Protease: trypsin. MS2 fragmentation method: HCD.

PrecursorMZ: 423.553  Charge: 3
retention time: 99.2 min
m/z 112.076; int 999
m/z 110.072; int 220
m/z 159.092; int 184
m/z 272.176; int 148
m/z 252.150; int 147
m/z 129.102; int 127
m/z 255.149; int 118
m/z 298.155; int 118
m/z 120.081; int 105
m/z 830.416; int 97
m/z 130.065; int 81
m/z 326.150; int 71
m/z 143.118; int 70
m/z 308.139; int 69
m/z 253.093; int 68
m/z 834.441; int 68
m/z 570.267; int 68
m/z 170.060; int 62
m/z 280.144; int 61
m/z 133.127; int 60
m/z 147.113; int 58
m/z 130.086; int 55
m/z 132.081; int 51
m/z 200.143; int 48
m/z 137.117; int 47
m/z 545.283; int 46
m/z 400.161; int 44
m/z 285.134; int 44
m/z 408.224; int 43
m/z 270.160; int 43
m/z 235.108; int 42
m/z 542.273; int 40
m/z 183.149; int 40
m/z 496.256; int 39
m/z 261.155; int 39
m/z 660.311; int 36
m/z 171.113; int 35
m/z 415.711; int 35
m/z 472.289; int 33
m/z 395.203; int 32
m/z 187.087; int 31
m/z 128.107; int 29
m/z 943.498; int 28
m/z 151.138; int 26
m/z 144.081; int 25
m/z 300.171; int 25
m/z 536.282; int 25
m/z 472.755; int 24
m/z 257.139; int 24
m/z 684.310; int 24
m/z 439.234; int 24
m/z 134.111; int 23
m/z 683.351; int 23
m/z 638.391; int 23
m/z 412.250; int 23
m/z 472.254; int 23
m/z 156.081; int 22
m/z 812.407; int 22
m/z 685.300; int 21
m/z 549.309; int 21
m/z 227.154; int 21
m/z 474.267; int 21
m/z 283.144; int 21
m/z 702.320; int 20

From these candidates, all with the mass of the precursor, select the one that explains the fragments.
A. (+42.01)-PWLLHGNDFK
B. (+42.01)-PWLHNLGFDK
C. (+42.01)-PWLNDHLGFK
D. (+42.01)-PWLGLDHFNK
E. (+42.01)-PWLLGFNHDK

D fits best. Match counts for b and y ions: 7 for A, 7 for B, 7 for C, 12 for D and 8 for E.

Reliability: 0.99
Fragment ions: 147.113 (y1), 261.155 (y2), 408.224 (y3), 545.283 (y4), 660.311 (y5), 830.416 (y7), 415.711 (y7 2+), 943.498 (y8), 472.254 (y8 2+), 326.150 (b2), 439.234 (b3), 496.256 (b4), 129.102 (y1-H2O), 130.086 (y1-NH3), 812.407 (y7-H2O), 308.139 (b2-H2O), 112.076 (a1), 298.155 (a2), 143.118 (internal LG-CO), 171.113 (internal LG), 253.093 (internal DH), 257.139 (internal HF-CO), 272.176 (internal WL-CO), 285.134 (internal HF), 300.171 (internal WL), 400.161 (internal DHF), 110.072 (immonium H), 120.081 (immonium F), 159.092 (immonium W), 472.755 (y8 2+ isotope)